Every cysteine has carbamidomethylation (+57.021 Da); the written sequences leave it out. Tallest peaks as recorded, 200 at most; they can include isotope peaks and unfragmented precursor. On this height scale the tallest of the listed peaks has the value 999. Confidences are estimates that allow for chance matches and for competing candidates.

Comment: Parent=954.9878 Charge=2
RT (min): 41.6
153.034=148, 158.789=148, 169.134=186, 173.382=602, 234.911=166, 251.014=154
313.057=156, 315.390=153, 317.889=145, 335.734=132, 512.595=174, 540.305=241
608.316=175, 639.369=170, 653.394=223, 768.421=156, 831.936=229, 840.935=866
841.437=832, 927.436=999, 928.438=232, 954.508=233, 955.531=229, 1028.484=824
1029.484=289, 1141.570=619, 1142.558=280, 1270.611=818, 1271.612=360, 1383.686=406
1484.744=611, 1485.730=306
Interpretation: VEPVTLELTGFDTFANR
Chance of being right: 0.99
Runners-up: none
Mods: none
Calculated monoisotopic mass: 1907.9629 Da
Mass error: -1.0 ppm
Intensity explained: 71%
Protein match: 2',5' RNA ligase family (FEAC_06740, A0A0D8FWA0)
Taxon: Ferrimicrobium acidiphilum
What each peak is:
540.31,internal PVTLE
608.32,y5
639.37,b6
653.39,internal PVTLEL
768.42,b7
831.94,y15-H2O++
840.94,y15++
841.44,y15++ iso1
927.44,y8
928.44,y8 iso1
1028.48,y9
1029.48,y9 iso1
1141.57,y10
1270.61,y11
1271.61,y11 iso1
1383.69,y12
1484.74,y13

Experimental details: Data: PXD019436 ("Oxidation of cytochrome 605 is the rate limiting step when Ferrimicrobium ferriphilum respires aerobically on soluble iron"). In terms of species, the sample is from Ferrimicrobium acidiphilum DSM 19497. Conditions of this sample: strain: DSM 19497; material: cells. The protein sample was treated with trypsin for digestion. The peptide ions were fragmented by HCD; the mass spectrometer was Orbitrap Fusion.